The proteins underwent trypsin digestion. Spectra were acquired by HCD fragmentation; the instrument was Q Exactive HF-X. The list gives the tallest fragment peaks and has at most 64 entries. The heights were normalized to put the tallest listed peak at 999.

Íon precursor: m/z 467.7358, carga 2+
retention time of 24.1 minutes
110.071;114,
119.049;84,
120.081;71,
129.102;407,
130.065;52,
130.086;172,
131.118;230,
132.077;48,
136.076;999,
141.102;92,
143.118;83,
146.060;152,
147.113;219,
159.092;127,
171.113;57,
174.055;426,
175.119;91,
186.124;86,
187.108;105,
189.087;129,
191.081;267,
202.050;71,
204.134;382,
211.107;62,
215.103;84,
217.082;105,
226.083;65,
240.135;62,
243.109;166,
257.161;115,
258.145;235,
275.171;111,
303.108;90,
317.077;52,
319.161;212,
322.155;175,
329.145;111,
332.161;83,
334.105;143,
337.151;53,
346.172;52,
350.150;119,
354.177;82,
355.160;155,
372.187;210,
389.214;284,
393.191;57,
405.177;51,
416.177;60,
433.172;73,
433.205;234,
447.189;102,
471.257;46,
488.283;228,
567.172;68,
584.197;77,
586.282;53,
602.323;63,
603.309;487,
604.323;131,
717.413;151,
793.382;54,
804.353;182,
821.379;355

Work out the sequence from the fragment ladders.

With m/z 467.7358 and charge 2+, the precursor has a neutral mass of 933.457 Da.

From a start of water plus a proton (19.018), the y ions read from the C-terminal end:
y1 147.113: +128.095 = K
y2 275.171: +128.058 = Q
y3 389.214: +114.043 = N
y4 488.283: +99.069 = V
y5 603.309: +115.026 = D
y ion 821.379: +218.070 = a gap, perhaps A + M(+15.99), or M + S
From the last y ion to the whole peptide (MH+): 113.09 = L/I

The b-ion series, read from the N-terminus, with a start of 1.007 (one proton):
b ion 332.161: +331.154 = a gap of unknown composition
b ion 447.189: +115.028 = D

The steps fix L[218.070 Da]DVNQK, where a mass stands for residues that they leave open. L is written for L/I.

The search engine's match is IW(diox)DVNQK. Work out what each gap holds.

Gap 218.070 -> W(diox) (218.069)
Calculated mass 933.456 Da; observed 933.457 Da.

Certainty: 0.90
Fragment ions: {"129.10": "y1-H2O", "130.09": "y1-NH3", "147.11": "y1", "159.09": "imm(W)", "257.16": "y2-H2O", "258.15": "y2-NH3", "275.17": "y2", "329.15": "int. DVN", "332.16": "b2", "372.19": "y3-NH3", "389.21": "y3", "433.17": "int. W(diox)DV", "447.19": "b3", "471.26": "y4-NH3", "488.28": "y4", "586.28": "y5-NH3", "603.31": "y5", "804.35": "y6-NH3", "821.38": "y6"}